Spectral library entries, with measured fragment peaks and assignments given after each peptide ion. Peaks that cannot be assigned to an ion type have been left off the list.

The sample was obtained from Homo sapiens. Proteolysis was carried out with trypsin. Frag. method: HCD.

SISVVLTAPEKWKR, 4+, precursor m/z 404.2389
145.097 = 1555 <int. TA-CO>
159.113 = 4504 <int. SV-CO>
173.092 = 648 <int. TA>
173.128 = 9219 <a2>
175.119 = 2172 <y1>
187.108 = 1869 <int. SV>
199.108 = 693 <int. PE-CO>
201.123 = 1842 <b2>
227.103 = 882 <int. PE>
268.165 = 665 <int. SVV-H2O>
270.144 = 1823 <b3-H2O>
286.176 = 608 <int. SVV>
288.155 = 824 <b3>
355.198 = 710 <int. PEK>
369.212 = 2715 <b4-H2O>
422.245 = 10000 <y6^2>
457.763 = 2715 <y7^2>
489.292 = 1284 <y3>
508.287 = 3081 <y8^2>
555.827 = 1010 <y9-H2O^2>
564.829 = 2015 <y9^2>
614.364 = 1588 <y10^2>
617.390 = 1919 <y4>
746.429 = 1624 <y5>
843.483 = 4065 <y6>
914.519 = 690 <y7>
1015.575 = 825 <y8>
Certainty: 0.99